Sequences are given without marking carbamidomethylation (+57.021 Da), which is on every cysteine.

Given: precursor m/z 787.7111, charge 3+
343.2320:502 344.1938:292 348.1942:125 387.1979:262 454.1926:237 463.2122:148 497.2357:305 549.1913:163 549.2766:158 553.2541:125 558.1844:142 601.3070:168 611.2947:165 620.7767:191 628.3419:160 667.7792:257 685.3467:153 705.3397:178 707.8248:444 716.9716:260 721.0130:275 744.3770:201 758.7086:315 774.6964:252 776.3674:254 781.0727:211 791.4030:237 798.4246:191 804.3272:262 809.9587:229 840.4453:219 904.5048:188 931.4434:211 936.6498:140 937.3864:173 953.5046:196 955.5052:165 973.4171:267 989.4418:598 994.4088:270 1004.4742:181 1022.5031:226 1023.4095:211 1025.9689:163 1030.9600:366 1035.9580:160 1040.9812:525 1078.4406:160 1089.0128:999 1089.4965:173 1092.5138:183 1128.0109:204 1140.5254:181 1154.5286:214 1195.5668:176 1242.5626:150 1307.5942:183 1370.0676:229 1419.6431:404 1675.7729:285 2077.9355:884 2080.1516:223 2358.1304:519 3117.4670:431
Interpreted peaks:
343.2320 → y3
344.1938 → y6^2
744.3770 → y7
1004.4742 → y9
707.8248 → y12^2
931.4434 → y16^2
2077.9355 → y18
1089.0128 → y19^2
685.3467 → b7
1030.9600 → y18-NH3^2
ID: ALVTDNAVYHWSMEGESQPVK
Est. probability: 85%
Mods: none; Intensity explained: 25%; Backbone bonds with an ion: 9 of 20; Measured neutral mass: 2360.111 Da

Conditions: Sample from Mus musculus. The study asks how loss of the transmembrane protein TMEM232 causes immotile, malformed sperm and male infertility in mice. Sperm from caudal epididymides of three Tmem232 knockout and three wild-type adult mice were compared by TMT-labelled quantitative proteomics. Sample details: material: sperm from caudal epididymis; time: 8 weeks old; multiplexed genotypes: Tmem232 knockout and wild type. The proteins were cleaved with trypsin. Instrument of acquisition: timsTOF Pro. The peak lists were processed by MaxQuant, which moves fragments of known charge to their 1+ m/z.